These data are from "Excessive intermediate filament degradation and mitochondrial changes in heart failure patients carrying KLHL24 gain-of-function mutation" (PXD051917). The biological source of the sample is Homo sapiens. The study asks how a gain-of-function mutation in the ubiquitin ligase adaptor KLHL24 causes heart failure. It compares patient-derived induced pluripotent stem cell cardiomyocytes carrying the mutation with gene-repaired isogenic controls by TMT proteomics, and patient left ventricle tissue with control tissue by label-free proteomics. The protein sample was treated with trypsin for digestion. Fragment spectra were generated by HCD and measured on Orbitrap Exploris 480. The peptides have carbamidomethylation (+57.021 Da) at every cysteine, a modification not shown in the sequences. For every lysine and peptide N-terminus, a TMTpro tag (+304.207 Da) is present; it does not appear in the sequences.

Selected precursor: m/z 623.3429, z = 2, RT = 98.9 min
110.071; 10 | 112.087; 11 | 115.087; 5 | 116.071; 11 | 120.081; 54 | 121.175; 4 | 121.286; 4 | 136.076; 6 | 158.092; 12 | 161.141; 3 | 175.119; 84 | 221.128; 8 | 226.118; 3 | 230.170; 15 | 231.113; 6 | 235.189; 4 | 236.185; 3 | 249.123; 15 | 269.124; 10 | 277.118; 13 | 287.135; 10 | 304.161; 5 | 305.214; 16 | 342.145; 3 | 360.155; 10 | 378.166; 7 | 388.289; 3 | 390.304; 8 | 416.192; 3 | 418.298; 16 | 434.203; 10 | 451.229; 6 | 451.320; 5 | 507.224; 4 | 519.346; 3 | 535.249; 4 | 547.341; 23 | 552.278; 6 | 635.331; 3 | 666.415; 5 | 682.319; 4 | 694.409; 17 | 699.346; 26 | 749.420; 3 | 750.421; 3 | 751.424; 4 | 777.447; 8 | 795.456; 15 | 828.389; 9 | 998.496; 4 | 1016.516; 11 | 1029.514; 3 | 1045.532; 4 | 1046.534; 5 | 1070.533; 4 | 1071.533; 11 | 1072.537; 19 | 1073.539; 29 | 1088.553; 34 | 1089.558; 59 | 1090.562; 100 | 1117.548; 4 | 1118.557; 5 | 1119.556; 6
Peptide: IEFTFER
Probability: 99%
Modifications: only the fixed ones
Formula: C52[13C]7H89N11[15N]2O16
Monoisotopic mass: 1244.6726 Da
Intensity explained: 45%
Backbone bonds with an ion: 6 of 6
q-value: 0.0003
From protein: AP-1 complex subunit gamma-1 (AP1G1, O43747)
Residues: 717-723
Species: Homo sapiens
Observed mass: 1244.671 Da
Residues the ladder does not order: none
Fragment assignments: y1 = 175.119, immonium F = 120.081, y5 = 699.346, b2 = 547.341, b3 = 694.409, intact tag = 305.214, b1 = 418.298, b4 = 795.456, y1-NH3 = 158.092, immonium R-NH3 = 112.087, y3-NH3 = 434.203, y2-NH3 = 287.135, internal EFT-H2O = 360.155, y6 = 828.389, a1 = 390.304, b4-H2O = 777.447, internal EFT = 378.166, y4 = 552.278, y3 = 451.229, a3 = 666.415, y2 = 304.161, y5-NH3 = 682.319, y4-NH3 = 535.249, a2 = 519.346